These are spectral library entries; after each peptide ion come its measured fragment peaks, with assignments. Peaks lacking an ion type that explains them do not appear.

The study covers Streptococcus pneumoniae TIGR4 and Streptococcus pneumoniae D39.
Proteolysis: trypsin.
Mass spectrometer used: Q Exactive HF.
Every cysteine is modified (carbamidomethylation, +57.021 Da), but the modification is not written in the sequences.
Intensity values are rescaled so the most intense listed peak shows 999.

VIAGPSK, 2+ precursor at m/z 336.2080
70.07 318 immonium P
72.08 461 immonium V
86.10 999 immonium L/I
129.10 341 y1-18
147.11 333 y1
213.16 104 b2
331.20 196 y3
388.22 102 y4
459.26 280 y5
Probability correct: 98%